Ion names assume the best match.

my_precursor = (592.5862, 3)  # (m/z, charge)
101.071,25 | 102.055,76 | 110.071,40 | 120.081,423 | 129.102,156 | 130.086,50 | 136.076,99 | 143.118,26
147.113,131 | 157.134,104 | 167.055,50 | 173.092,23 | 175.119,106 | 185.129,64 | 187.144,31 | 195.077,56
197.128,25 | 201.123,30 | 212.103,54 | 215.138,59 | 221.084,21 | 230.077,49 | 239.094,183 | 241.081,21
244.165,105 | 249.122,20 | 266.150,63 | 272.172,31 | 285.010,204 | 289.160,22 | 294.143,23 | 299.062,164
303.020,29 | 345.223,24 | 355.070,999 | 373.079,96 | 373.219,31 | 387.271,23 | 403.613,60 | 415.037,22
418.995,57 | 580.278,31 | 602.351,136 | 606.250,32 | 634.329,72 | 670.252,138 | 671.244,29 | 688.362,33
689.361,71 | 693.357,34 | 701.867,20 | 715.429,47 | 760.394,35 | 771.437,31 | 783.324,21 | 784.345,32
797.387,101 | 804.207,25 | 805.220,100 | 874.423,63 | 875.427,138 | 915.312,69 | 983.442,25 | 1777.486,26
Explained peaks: y(1) = 147.11, y(5) = 670.25, y(6) = 783.32, b(2) = 185.13, y(1)-H2O = 129.10, y(1)-NH3 = 130.09, a(2) = 157.13, immonium E = 102.06, immonium F = 120.08
Call: ALDNFSDETLEM(+15.99)C(+57.02)SK
Posterior probability: 90%
Modifications: oxidation on M12 and carbamidomethylation on C13 | Chemical formula: C72H114N18O30S2 | Calculated mass: 1774.7390 Da | Precursor error: -1.2 ppm | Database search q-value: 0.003 | Observed mass: 1774.737 Da

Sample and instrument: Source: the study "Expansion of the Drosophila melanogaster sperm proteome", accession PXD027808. The sample originates from Drosophila melanogaster. Proteolysis was carried out with trypsin. The instrument in this experiment was Q Exactive.